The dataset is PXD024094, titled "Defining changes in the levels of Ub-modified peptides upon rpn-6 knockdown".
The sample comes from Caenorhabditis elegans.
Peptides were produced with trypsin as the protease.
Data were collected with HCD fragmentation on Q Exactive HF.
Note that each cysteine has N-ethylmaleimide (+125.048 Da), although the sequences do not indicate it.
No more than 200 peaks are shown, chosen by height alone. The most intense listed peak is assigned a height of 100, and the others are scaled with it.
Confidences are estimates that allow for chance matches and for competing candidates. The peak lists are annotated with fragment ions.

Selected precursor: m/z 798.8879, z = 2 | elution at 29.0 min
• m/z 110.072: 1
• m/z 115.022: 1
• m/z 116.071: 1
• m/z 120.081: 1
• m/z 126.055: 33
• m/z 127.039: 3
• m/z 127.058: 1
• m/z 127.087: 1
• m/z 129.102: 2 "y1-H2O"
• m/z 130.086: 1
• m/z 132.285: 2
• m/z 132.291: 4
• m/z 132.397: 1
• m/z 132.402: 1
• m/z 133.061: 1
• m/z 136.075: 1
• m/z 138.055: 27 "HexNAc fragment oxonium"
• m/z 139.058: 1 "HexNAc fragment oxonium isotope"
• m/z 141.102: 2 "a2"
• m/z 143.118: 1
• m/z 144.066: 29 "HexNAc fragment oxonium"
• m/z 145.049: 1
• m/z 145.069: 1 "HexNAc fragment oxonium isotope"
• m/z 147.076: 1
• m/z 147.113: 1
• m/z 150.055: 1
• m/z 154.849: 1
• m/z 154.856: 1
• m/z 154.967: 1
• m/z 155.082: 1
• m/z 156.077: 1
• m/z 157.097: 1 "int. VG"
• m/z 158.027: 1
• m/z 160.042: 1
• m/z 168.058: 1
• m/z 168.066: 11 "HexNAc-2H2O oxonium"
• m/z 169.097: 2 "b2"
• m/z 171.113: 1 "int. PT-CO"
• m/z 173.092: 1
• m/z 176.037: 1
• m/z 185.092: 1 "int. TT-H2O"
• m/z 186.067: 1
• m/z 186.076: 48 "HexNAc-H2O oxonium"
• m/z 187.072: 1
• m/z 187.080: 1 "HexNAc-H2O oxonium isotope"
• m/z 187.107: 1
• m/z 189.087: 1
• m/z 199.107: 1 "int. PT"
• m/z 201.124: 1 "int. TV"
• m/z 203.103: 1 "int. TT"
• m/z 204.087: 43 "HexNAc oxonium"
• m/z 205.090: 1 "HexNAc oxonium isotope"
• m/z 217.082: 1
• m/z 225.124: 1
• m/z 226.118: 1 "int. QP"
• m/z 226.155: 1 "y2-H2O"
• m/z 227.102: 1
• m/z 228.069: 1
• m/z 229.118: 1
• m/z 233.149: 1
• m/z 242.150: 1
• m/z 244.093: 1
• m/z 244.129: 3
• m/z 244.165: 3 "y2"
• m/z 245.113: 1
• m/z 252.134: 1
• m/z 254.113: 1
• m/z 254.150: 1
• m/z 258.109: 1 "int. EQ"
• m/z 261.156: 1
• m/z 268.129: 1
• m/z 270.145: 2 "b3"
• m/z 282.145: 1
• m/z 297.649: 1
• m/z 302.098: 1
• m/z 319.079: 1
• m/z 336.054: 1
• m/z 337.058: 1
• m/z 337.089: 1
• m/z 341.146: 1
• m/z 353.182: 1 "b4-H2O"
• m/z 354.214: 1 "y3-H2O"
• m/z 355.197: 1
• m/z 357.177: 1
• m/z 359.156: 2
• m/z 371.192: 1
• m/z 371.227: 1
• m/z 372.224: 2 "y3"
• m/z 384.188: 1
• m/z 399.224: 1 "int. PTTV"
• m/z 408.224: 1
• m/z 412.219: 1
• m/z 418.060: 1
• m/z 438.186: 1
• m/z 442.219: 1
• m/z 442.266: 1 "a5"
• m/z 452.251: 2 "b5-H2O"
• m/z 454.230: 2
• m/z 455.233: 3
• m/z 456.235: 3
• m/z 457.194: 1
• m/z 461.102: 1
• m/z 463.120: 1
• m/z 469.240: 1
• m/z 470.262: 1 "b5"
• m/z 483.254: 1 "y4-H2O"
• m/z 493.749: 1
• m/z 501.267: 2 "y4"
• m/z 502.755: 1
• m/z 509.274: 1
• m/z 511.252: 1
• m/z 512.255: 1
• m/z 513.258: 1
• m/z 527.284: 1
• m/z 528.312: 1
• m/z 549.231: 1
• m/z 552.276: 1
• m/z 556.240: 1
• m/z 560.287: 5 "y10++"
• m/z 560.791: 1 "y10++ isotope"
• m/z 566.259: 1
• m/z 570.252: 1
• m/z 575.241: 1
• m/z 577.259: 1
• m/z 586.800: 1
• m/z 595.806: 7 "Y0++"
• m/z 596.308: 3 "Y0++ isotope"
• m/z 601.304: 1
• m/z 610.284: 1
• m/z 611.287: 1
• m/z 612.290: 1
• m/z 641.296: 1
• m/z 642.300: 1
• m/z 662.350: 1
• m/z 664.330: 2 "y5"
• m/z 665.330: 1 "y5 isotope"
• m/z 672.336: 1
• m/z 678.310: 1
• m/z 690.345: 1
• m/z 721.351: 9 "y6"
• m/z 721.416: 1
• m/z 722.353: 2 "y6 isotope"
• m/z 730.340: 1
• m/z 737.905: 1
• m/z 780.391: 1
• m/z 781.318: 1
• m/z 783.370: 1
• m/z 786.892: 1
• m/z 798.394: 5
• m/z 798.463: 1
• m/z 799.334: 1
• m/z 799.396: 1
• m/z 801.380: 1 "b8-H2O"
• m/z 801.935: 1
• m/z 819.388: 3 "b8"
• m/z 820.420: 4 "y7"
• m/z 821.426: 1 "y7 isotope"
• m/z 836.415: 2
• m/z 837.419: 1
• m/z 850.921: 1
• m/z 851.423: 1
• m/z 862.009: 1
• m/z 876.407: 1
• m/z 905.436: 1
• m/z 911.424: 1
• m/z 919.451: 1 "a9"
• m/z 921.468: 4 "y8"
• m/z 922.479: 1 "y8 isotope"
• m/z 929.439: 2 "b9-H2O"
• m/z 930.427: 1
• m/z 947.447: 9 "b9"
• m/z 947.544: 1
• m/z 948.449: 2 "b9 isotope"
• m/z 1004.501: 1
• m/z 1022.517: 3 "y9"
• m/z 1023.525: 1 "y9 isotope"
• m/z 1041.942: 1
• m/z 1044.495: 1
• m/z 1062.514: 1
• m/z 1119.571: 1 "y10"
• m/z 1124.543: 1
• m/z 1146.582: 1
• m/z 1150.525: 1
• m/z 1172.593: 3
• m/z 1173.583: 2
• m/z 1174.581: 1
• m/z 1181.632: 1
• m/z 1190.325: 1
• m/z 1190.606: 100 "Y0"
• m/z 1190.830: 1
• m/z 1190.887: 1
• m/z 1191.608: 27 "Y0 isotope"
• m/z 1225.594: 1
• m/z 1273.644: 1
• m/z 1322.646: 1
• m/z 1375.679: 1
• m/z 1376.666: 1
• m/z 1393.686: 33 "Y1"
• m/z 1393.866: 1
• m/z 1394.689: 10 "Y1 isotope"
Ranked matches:
* APTTVGYEQPK plus O-linked sugar of composition HexNAc2 (+406.159 Da), site not determined	fairly high, 90%
Neutral mass: 1595.761 Da